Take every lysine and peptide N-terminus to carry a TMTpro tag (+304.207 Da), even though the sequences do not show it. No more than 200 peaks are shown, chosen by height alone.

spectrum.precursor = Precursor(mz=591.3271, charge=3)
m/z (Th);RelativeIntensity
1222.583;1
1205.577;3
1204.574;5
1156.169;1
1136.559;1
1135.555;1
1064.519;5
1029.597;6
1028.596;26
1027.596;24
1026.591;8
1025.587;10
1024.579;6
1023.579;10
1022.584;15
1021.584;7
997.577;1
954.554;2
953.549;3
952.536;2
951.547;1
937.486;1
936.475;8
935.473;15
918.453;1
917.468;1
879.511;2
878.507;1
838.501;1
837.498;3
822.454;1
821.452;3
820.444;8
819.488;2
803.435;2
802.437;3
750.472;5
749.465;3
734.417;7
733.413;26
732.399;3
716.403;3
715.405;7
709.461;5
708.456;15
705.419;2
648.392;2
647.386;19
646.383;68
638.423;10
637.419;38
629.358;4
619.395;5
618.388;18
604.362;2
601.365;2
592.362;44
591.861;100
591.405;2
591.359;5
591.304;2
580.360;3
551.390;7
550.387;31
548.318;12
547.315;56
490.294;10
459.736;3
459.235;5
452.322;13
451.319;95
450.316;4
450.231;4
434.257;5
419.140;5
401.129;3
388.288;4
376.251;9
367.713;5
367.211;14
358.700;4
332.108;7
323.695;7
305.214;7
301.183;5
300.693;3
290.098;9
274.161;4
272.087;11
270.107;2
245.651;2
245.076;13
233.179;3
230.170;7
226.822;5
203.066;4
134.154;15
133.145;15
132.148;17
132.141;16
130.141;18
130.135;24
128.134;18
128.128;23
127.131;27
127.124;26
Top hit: ANGVSSDEASVK
How sure: 99%
Modifications: only the fixed ones
Molecular formula: C62[13C]14H128N16[15N]4O27
Calculated mass: 1770.9609 Da
Precursor error: -0.8 ppm
Intensity explained: 67%
Species: Bdellovibrio bacteriovorus
Order taken from the database: none
Peak annotations: 451.319 = y1 | 550.387 = y2 | 637.419 = y3 | 708.456 = y4 | 837.498 = y5 | 376.251 = b1 | 490.294 = b2 | 547.315 = b3 | 646.383 = b4 | 733.413 = b5 | 820.444 = b6 | 935.473 = b7 | 1064.519 = b8 | 1135.555 = b9 | 1222.583 = b10 | 819.488 = y5-H2O | 629.358 = b4-NH3 | 715.405 = b5-H2O | 802.437 = b6-H2O | 917.468 = b7-H2O | 918.453 = b7-NH3 | 1204.574 = b10-H2O | 618.388 = a4 | 705.419 = a5 | 203.066 = int SD | 245.076 = int DE | 272.087 = int SSD-H2O | 290.098 = int SSD | 332.108 = int SDE | 419.140 = int SSDE | 305.214 = tag ion | 127.124 = reporter | 127.131 = reporter | 128.128 = reporter | 128.134 = reporter | 130.135 = reporter | 130.141 = reporter | 132.141 = reporter | 132.148 = reporter | 133.145 = reporter | 134.154 = reporter | 452.322 = y1 isotope | 548.318 = b3 isotope | 551.390 = y2 isotope | 619.395 = a4 isotope | 638.423 = y3 isotope | 647.386 = b4 isotope | 648.392 = b4 2nd isotope | 709.461 = y4 isotope | 716.403 = b5-H2O isotope | 734.417 = b5 isotope | 803.435 = b6-H2O isotope | 821.452 = b6 isotope | 822.454 = b6 2nd isotope | 838.501 = y5 isotope | 936.475 = b7 isotope | 937.486 = b7 2nd isotope | 1136.559 = b9 isotope | 1205.577 = b10-H2O isotope

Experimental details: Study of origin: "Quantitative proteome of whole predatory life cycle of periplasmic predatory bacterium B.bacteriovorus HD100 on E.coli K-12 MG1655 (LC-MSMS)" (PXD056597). The specimen is from Bdellovibrio bacteriovorus HD100. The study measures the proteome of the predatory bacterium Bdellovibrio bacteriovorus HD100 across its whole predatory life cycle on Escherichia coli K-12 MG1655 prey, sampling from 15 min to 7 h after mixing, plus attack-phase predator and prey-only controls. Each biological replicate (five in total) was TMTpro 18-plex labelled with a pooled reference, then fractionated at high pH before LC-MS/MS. Sample conditions: strain: HD100 and K-12 MG1655; material: cell pellet; genotype: wild type; medium: Ca/HEPES buffer. Digest: trypsin. Recorded on Orbitrap Fusion Lumos.